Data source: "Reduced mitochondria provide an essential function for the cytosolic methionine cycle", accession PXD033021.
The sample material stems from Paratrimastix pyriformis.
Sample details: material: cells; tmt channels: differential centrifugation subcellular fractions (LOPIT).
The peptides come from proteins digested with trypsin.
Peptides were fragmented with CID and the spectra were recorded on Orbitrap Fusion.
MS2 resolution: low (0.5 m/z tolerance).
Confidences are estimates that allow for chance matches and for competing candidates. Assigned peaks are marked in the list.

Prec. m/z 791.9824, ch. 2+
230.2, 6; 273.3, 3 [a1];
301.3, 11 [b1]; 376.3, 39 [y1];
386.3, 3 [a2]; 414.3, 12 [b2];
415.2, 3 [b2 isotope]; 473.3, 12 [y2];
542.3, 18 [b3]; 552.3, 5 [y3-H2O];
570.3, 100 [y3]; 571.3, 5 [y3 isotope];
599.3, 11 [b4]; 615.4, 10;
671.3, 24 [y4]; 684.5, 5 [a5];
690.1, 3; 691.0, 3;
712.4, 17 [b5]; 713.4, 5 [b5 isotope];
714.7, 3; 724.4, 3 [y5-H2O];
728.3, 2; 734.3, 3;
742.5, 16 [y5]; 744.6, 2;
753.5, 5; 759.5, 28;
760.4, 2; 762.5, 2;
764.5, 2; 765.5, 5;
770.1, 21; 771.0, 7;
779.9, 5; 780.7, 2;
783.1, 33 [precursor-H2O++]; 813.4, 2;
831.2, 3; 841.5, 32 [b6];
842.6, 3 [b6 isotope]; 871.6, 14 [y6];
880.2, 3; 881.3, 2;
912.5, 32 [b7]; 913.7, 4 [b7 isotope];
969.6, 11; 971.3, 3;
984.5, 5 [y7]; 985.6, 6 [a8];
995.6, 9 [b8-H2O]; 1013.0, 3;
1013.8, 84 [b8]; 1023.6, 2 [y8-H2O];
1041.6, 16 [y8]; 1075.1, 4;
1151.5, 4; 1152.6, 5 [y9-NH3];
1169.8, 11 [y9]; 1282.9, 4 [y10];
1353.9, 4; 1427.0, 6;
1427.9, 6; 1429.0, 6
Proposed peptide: [TMT6plex]-AIQGLEATPPK[TMT6plex] (99%)
Modifications: a TMT 6/10/11-plex tag on the N-terminus and a TMT 6/10/11-plex tag on K11
Precursor mass error: +0.4 ppm
Share of listed intensity explained: 77%
Source protein: Arp2/3 complex 34 kDa subunit (PAPYR_7674, A0ABQ8UEU1)
Residues: 91-101
Taxon: Paratrimastix pyriformis